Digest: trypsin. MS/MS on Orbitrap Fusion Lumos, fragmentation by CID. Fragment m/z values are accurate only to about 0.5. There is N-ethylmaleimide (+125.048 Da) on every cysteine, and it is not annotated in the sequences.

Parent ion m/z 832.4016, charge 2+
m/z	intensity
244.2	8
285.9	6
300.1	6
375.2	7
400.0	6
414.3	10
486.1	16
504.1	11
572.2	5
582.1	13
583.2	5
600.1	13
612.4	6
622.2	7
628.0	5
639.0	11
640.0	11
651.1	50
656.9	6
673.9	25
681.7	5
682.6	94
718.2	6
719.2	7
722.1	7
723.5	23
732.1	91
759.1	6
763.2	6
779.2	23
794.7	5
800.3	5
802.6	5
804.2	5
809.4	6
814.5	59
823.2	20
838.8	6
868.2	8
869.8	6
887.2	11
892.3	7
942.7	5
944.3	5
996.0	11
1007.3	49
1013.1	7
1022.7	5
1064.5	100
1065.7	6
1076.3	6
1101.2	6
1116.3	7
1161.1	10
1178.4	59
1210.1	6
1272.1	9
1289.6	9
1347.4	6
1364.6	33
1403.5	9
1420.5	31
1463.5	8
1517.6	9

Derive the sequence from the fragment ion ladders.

A neutral mass of 1662.789 Da follows from the precursor at m/z 832.4016 with charge 2+.

y series, read from the C-terminus, starting from water plus a proton (19.018):
y 375.2: +356.2 = a gap that may be C(+125.05) + K/Q (this step gives no order)
y 504.1: +128.9 = E
y 651.1: +147.0 = F
y 722.1: +71.0 = A
y 779.2: +57.1 = G
y 1007.3: +228.1 = a gap (residues unknown)
y 1064.5: +57.2 = G
y 1178.4: +113.9 = N
y 1364.6: +186.2 = W
y 1463.5: +98.9 = V
Last y -> MH+ (whole peptide): 200.3 = a gap that may be A + E, or L/I + S, or T + V (this step gives no order)

b ladder from the N-terminus, baseline proton = 1.007:
b 300.1: +299.1 = a gap that may be A + C(+125.05), or L/I + W (this step gives no order)
b 486.1: +186.0 = W
b 600.1: +114.0 = N
b 1289.6: +689.5 = a gap (residues unknown)
b 1420.5: +130.9 = M
b 1517.6: +97.1 = P
Delta (MH+ - H2O - last b): 128.2 = K/Q

Sequence with mass gaps: [200.3 Da]VWNG[228.1 Da]GAFEMP(K/Q).

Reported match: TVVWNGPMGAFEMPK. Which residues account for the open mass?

200.3 Da is TV, whose residues add up to 200.116.
228.1 Da is PM, whose residues add up to 228.093.
The whole peptide comes to 1662.790 Da, against 1662.789 measured.

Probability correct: 99%
Interpreted peaks: 300.1 (b3); 375.2 (y3); 486.1 (b4); 504.1 (y4); 572.2 (a5); 582.1 (b5-18); 600.1 (b5); 640.0 (b6-17); 651.1 (y5); 673.9 (y12-18^2); 682.6 (y12^2); 722.1 (y6); 723.5 (y13-18^2); 732.1 (y13^2); 779.2 (y7); 823.2 (p-18^2); 868.2 (b8-17); 892.3 (y8-18); 1007.3 (y9); 1064.5 (y10); 1178.4 (y11); 1289.6 (b12); 1347.4 (y12-17); 1364.6 (y12); 1403.5 (b13-17); 1420.5 (b13); 1463.5 (y13); 1517.6 (b14)